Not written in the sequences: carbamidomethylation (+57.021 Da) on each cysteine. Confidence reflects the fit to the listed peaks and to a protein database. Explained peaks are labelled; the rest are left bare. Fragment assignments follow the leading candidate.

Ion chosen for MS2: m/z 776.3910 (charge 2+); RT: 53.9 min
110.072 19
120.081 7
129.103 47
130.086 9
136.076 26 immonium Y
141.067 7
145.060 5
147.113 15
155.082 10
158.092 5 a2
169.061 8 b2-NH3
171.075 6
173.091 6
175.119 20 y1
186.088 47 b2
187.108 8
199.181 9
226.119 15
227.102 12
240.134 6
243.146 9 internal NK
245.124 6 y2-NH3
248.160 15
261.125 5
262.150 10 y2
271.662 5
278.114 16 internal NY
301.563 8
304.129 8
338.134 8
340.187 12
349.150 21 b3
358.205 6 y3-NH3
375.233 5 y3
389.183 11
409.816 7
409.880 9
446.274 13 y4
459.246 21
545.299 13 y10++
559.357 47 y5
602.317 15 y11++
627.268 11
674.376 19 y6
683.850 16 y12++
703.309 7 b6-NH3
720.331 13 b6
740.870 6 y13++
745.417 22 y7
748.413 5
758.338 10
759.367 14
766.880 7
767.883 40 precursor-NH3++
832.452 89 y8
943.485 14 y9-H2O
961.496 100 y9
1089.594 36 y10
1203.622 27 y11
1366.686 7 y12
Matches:
* ANYNKESADLALSR [99%]
Mods: none
Molecular formula: C65H106N20O24
Matched intensity: 66%
Backbone bonds with an ion: 13 of 13
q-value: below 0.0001
Protein match: Dienelactone hydrolase domain-containing protein (DPMN_126088, A0A9D4JTM3)
Order taken from the database: none

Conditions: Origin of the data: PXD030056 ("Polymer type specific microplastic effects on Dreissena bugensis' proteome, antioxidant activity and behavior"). Species of origin: Dreissena rostriformis bugensis. Proteins were proteolysed with trypsin. The experiment used Q Exactive HF-X as its mass spectrometer.